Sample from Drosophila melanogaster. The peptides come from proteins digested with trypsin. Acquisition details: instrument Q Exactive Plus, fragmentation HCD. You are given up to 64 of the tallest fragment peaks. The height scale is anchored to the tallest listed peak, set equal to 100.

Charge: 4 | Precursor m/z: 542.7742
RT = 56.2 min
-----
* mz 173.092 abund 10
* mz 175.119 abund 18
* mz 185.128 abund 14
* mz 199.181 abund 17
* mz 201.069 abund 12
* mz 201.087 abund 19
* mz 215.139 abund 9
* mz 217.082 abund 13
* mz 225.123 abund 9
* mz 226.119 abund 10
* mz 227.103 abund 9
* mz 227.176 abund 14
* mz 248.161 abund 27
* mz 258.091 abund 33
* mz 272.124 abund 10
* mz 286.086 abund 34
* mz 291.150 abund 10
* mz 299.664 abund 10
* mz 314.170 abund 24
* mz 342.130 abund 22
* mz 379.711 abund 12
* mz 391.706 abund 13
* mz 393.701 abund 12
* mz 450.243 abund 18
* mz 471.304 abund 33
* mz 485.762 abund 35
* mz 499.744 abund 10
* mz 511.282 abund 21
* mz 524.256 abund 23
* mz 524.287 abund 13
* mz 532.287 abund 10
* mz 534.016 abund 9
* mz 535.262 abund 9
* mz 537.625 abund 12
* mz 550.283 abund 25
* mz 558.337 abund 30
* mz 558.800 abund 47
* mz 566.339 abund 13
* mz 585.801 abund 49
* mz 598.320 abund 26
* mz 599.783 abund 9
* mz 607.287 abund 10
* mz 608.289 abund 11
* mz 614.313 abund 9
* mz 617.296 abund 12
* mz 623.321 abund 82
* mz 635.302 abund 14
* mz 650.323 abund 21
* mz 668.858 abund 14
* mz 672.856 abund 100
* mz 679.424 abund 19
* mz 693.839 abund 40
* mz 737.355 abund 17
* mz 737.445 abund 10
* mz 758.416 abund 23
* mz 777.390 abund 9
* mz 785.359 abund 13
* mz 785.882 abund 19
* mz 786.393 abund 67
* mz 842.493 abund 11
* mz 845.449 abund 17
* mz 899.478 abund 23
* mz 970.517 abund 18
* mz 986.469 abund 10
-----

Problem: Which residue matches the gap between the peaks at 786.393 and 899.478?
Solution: gap=113.085; residue=leucine or isoleucine (L/I); residue mass=113.084

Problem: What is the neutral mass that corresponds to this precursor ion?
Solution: Evaluating 4 × (m/z − 1.00728) gives 2167.068 Da.

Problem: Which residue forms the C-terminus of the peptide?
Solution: Arginine (R)

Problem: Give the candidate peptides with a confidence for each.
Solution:
* KKPEDPSSEAEALC[+125.0477]SPAKR | 0.99

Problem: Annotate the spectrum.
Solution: 173.092 (internal EA-CO) | 175.119 (y1) | 185.128 (internal AL) | 201.087 (internal EA) | 217.082 (internal SE) | 227.103 (internal PE) | 272.124 (internal PSS) | 291.150 (b5-NH3²⁺) | 299.664 (b5²⁺) | 314.170 (internal EAL) | 342.130 (internal PED) | 391.706 (b7²⁺) | 393.701 (y6²⁺) | 450.243 (y7²⁺) | 471.304 (y4) | 485.762 (y8²⁺) | 499.744 (b9²⁺) | 524.256 (y14³⁺) | 535.262 (b10²⁺) | 550.283 (y9²⁺) | 558.337 (y5) | 585.801 (y10²⁺) | 598.320 (b5) | 599.783 (b11²⁺) | 635.302 (b12²⁺) | 650.323 (y11²⁺) | 693.839 (y12²⁺) | 737.355 (y13²⁺) | 785.882 (y14²⁺) | 786.393 (y6) | 899.478 (y7) | 970.517 (y8)

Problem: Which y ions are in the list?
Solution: y1, y4, y5, y6, y7, y8, y9, y10, y11, y12, y13 and y14.

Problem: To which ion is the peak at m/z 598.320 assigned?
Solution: At m/z 598.320: b5, corresponding to the first 5 residues (KKPED), charge 1+.